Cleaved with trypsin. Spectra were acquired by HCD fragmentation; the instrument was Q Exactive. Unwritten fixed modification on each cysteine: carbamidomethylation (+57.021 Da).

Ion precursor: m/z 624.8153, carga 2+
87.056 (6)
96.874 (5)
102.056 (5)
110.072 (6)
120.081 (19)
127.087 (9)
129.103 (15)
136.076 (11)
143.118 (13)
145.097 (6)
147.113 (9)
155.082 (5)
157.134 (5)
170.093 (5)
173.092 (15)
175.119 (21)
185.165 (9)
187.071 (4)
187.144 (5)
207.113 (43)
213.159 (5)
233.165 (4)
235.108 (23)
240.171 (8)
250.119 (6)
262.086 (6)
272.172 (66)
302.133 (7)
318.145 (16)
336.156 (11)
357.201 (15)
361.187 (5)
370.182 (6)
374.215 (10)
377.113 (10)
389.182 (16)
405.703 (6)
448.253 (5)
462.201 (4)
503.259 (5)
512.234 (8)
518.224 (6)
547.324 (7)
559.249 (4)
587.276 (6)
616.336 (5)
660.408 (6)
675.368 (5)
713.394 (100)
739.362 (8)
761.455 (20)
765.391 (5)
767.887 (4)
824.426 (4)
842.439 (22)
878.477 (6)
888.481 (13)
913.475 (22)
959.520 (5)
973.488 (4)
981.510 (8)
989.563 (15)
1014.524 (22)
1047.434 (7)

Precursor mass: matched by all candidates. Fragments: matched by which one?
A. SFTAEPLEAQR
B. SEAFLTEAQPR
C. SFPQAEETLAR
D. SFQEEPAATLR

Selected: A, SFTAEPLEAQR.

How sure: 99%
What each peak is: 102.056 imm E, 120.081 imm F, 145.097 int(TA-CO), 155.082 int(TA-H2O), 173.092 int(TA), 175.119 y(1), 207.113 a(2), 235.108 b(2), 302.133 int(TAE), 318.145 b(3)-H2O, 336.156 b(3), 357.201 y(6) 2+, 374.215 y(3), 389.182 b(4)-H2O, 503.259 y(4), 518.224 b(5)-H2O, 616.336 y(5), 713.394 y(6), 824.426 y(7)-H2O, 842.439 y(7), 913.475 y(8), 1014.524 y(9)